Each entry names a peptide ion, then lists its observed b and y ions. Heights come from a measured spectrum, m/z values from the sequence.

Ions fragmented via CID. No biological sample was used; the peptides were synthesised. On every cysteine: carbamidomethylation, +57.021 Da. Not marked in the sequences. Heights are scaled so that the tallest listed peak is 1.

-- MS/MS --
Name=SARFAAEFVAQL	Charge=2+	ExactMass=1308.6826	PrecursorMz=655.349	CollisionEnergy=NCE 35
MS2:
260.1605  0.090 "y2"
315.1775  0.030 "b3"
331.1976  0.120 "y3"
430.2660  0.070 "y4"
440.7192  0.070 "b8²⁺"
462.2459  0.010 "b4"
490.2534  0.330 "b9²⁺"
525.7720  0.410 "b10²⁺"
533.2831  0.070 "b5"
576.3140  0.090 "y10²⁺"
577.3344  0.190 "y5"
589.8013  1.000 "b11²⁺"
604.3202  0.100 "b6"
611.8326  0.020 "y11²⁺"
706.3770  0.050 "y6"
733.3628  0.260 "b7"
777.4141  0.040 "y7"
848.4512  0.010 "y8"
880.4312  0.270 "b8"
979.4996  0.630 "b9"
995.5197  0.020 "y9"
1050.5367  0.370 "b10"
1178.5953  0.010 "b11"

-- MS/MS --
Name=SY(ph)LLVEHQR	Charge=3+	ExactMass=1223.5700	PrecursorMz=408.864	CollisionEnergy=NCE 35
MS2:
175.1190  0.090 "y1"
220.6219  0.160 "y3²⁺"
285.1432  0.060 "y4²⁺"
303.1775  0.500 "y2"
331.0690  0.360 "b2"
334.6774  0.360 "y5²⁺"
391.2194  0.640 "y6²⁺"
440.2365  0.250 "y3"
444.1530  0.150 "b3"
447.7614  1.000 "y7²⁺"
461.7072  0.030 "b7²⁺"
525.7365  0.020 "b8²⁺"
557.2371  0.170 "b4"
569.2791  0.540 "y4"
656.3055  0.060 "b5"
668.3475  0.130 "y5"
781.4315  0.010 "y6"
785.3481  0.010 "b6"

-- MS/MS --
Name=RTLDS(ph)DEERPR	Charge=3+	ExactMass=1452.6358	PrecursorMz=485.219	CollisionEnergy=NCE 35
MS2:
175.1190  0.040 "y1"
214.6400  0.190 "y3²⁺"
258.1561  0.030 "b2"
272.1717  0.120 "y2"
279.1613  0.900 "y4²⁺"
327.1364  0.010 "b5²⁺"
343.6826  1.000 "y5²⁺"
371.2401  0.060 "b3"
384.6498  0.010 "b6²⁺"
401.1961  0.570 "y6²⁺"
428.2728  0.030 "y3"
449.1711  0.040 "b7²⁺"
542.2087  0.040 "y8²⁺"
557.3154  0.030 "y4"
591.7430  0.080 "b9²⁺"
598.7508  0.050 "y9²⁺"
640.2693  0.060 "b10²⁺"
649.2747  0.140 "y10²⁺"
653.2654  0.010 "b5"
768.2924  0.080 "b6"
801.3849  0.020 "y6"
897.3350  0.060 "b7"
1026.3776  0.020 "b8"

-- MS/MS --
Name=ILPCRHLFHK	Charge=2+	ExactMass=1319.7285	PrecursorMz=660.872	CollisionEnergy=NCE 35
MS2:
227.1754  0.020 "b2"
284.1717  0.030 "y2"
431.2401  0.050 "y3"
484.2588  0.140 "b4"
519.2893  0.010 "b8²⁺"
544.3242  0.020 "y4"
547.7875  1.000 "y8²⁺"
587.8187  0.260 "b9²⁺"
604.3295  0.070 "y9²⁺"
640.3599  0.030 "b5"
681.3831  0.020 "y5"
777.4188  0.030 "b6"
837.4842  0.010 "y6"
890.5029  0.110 "b7"
1037.5713  0.160 "b8"
1094.5676  0.160 "y8"
1174.6302  0.030 "b9"

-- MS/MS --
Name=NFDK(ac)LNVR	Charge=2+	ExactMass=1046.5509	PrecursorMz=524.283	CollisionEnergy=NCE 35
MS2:
175.1190  0.090 "y1"
262.1186  0.230 "b2"
274.1874  0.110 "y2"
336.2136  0.010 "y5²⁺"
377.1456  0.050 "b3"
388.2303  0.260 "y3"
393.7271  0.050 "y6²⁺"
467.2613  0.230 "y7²⁺"
501.3144  0.260 "y4"
547.2511  0.100 "b4"
660.3351  0.120 "b5"
671.4199  0.170 "y5"
774.3781  0.040 "b6"
786.4468  1.000 "y6"
873.4465  0.080 "b7"

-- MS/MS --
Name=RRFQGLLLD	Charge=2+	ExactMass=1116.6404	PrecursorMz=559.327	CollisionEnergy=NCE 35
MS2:
247.1288  0.040 "y2"
294.6719  0.020 "b4²⁺"
313.2095  0.050 "b2"
323.1826  0.030 "b5²⁺"
379.7246  0.140 "b6²⁺"
436.2667  0.470 "b7²⁺"
460.2779  0.060 "b3"
473.2970  0.040 "y4"
481.2769  0.040 "y8²⁺"
492.8087  1.000 "b8²⁺"
530.3184  0.060 "y5"
588.3365  0.020 "b4"
645.3580  0.040 "b5"
658.3770  0.010 "y6"
758.4420  0.020 "b6"
871.5261  0.040 "b7"
961.5466  0.020 "y8"

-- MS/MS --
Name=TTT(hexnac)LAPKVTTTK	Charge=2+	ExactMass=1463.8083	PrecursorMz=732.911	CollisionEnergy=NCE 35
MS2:
609.3348  0.030 "b10²⁺"
631.8638  1.000 "y10²⁺"
774.4720  0.080 "y7"
845.5091  0.030 "y8"
958.5931  0.020 "y9"
1262.7202  0.610 "y10"

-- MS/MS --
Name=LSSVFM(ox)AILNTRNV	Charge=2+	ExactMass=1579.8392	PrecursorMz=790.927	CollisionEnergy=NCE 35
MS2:
232.1292  0.020 "y2"
387.2238  0.040 "b4"
388.2303  0.150 "y3"
415.2481  0.020 "y7²⁺"
450.7667  0.020 "y8²⁺"
489.2780  0.340 "y4"
534.2922  0.060 "b5"
603.3209  0.760 "y5"
647.3528  0.110 "y11²⁺"
675.3659  0.340 "b12²⁺"
681.3276  0.140 "b6"
690.8688  0.170 "y12²⁺"
716.4050  1.000 "y6"
732.3874  0.600 "b13²⁺"
734.3848  0.290 "y13²⁺"
752.3647  0.080 "b7"
829.4890  0.260 "y7"
865.4488  0.290 "b8"
900.5261  0.220 "y8"
978.5328  0.240 "b9"
1047.5615  0.150 "y9"
1092.5758  0.200 "b10"
1193.6234  0.130 "b11"
1194.6300  0.340 "y10"
1293.6984  0.020 "y11"
1349.7246  0.210 "b12"

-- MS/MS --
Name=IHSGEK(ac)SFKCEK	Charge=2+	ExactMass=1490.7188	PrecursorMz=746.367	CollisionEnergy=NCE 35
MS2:
251.1503  0.320 "b2"
276.1554  0.020 "y2"
338.1823  0.070 "b3"
391.1956  0.010 "b7²⁺"
399.6944  0.010 "y6²⁺"
436.1860  0.150 "y3"
464.7298  0.020 "b8²⁺"
484.7471  0.040 "y7²⁺"
524.2463  0.110 "b5"
528.7773  0.020 "b9²⁺"
564.2810  0.110 "y4"
608.7926  0.010 "b10²⁺"
621.2952  0.290 "y10²⁺"
673.3139  0.390 "b11²⁺"
689.8246  0.600 "y11²⁺"
694.3519  0.120 "b6"
711.3494  0.110 "y5"
781.3839  0.080 "b7"
798.3815  0.160 "y6"
928.4523  0.110 "b8"
968.4870  0.150 "y7"
1056.5472  0.190 "b9"
1097.5295  0.040 "y8"
1154.5510  0.350 "y9"
1216.5779  0.060 "b10"
1241.5830  1.000 "y10"
1345.6205  0.040 "b11"

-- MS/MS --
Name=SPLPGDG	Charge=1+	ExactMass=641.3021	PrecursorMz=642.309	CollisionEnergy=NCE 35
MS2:
298.1761  0.060 "b3"
345.1405  1.000 "y4"
452.2504  0.020 "b5"
458.2245  0.260 "y5"
555.2773  0.010 "y6"
567.2773  0.140 "b6"

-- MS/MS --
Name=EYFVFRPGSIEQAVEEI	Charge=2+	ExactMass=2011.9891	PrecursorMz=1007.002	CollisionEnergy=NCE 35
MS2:
293.1132  0.010 "b2"
390.1871  0.050 "y3"
440.1816  0.040 "b3"
489.2555  0.040 "y4"
498.7505  0.010 "b8²⁺"
539.2500  0.050 "b4"
542.2665  0.010 "b9²⁺"
560.2926  0.030 "y5"
686.3184  0.080 "b5"
688.3512  0.060 "y6"
727.3591  0.010 "b12²⁺"
737.8804  0.040 "y13²⁺"
762.8777  0.180 "b13²⁺"
787.4147  0.050 "y14²⁺"
812.4119  0.390 "b14²⁺"
817.3938  0.090 "y7"
842.4196  0.740 "b6"
860.9489  0.070 "y15²⁺"
876.9332  0.370 "b15²⁺"
930.4778  0.030 "y8"
939.4723  0.020 "b7"
941.4545  1.000 "b16²⁺"
942.4805  0.020 "y16²⁺"
996.4938  0.030 "b8"
1083.5258  0.060 "b9"
1171.5841  0.620 "y11"
1196.6099  0.260 "b10"
1325.6525  0.140 "b11"
1327.6852  0.200 "y12"
1453.7111  0.150 "b12"
1474.7537  0.110 "y13"
1524.7482  0.170 "b13"
1573.8220  0.050 "y14"
1623.8165  0.370 "b14"
1752.8591  0.070 "b15"

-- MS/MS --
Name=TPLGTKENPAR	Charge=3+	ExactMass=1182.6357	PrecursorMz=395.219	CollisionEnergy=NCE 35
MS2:
172.1080  0.021 "y3²⁺"
175.1190  0.010 "y1"
199.1077  0.083 "b2"
312.1918  0.073 "b3"
343.2088  0.073 "y3"
357.6983  0.021 "y6²⁺"
369.2133  0.021 "b4"
408.2221  0.062 "y7²⁺"
436.7329  0.719 "y8²⁺"
457.2518  0.031 "y4"
493.2749  1.000 "y9²⁺"
541.8013  0.177 "y10²⁺"
586.2944  0.031 "y5"